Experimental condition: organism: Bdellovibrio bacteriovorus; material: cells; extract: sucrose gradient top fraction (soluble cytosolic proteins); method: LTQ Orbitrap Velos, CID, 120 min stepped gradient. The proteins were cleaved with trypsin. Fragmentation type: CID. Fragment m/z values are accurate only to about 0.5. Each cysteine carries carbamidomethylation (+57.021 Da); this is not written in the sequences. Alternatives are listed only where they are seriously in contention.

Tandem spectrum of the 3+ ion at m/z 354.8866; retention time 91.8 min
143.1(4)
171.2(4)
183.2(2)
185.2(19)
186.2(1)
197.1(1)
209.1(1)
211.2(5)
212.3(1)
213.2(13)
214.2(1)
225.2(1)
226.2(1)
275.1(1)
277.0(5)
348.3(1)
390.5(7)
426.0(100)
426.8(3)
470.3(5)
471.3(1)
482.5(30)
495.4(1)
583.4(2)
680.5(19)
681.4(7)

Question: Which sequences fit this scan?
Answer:
1) VLAVPLHWK, 99%

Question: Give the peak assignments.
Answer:
ion	m/z
y7^2	426.0
y8^2	482.5
y5	680.5
a2	185.2
b2	213.2
y5 isotope	681.4
y6^2	390.5
y3	470.3
b4-H2O^2	183.2
y4	583.4
y3 isotope	471.3

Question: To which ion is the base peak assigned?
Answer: The signal at m/z 426.0 is annotated y7^2: the last 7 residues (AVPLHWK), charge 2+.

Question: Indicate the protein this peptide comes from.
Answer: NtrC family transcriptional regulator (B9G79_09635, A0A1Z3N8Q0, Bdellovibrio bacteriovorus), residues 119 to 127.

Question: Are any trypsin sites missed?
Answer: No.